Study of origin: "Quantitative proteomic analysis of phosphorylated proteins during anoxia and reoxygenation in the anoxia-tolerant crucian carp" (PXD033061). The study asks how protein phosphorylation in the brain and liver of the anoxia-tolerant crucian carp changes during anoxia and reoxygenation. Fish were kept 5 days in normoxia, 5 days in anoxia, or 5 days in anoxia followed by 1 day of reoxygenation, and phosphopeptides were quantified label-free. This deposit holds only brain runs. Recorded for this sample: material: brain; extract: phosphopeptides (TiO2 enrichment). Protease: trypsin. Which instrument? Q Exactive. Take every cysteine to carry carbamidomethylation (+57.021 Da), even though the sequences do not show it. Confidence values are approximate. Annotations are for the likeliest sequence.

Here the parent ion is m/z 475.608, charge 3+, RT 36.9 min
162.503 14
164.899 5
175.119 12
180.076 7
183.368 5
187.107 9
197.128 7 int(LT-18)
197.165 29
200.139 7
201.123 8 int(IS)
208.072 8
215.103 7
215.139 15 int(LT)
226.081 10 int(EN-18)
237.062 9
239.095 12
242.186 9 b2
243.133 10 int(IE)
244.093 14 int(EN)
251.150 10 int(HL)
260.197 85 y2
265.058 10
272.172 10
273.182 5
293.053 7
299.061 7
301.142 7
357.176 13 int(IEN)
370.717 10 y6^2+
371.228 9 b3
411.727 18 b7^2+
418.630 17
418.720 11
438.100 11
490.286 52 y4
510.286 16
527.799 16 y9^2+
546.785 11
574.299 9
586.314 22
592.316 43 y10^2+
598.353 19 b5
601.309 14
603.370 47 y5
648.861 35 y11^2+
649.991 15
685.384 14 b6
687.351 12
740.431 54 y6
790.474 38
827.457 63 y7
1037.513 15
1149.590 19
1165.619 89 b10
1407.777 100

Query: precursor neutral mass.
It is 1423.802 Da, since (m/z − 1.00728) × 3 gives that value.

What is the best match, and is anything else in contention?
KIENISHLTELK (confidence 0.99)